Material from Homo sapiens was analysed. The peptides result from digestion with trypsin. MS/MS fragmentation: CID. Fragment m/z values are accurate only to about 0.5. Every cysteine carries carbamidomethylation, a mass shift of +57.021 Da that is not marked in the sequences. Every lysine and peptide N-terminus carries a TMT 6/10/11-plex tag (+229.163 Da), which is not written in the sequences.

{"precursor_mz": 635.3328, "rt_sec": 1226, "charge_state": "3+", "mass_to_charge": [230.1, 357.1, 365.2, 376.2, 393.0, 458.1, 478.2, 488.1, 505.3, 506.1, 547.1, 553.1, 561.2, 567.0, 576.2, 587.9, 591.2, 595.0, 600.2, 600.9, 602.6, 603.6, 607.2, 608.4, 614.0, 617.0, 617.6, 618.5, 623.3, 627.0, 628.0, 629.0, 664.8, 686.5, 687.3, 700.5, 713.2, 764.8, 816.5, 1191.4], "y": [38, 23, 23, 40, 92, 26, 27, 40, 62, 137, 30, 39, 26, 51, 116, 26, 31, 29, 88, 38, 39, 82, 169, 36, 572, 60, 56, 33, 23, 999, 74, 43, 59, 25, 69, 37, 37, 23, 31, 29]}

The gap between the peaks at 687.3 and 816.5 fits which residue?
The residue mass of glutamate (E) is 129.0, which matches the gap of 129.2.

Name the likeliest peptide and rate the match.
DLTQEM(ox)EVHAEK
How sure: almost certain

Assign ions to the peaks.
y4^2+ (357.1) | y1 (376.2) | b2 (458.1) | y2-NH3 (488.1) | y2 (505.3) | y3 (576.2) | y8-H2O^2+ (600.2) | b4 (687.3) | b10^2+ (700.5) | b11^2+ (764.8) | b5 (816.5) | b8 (1191.4)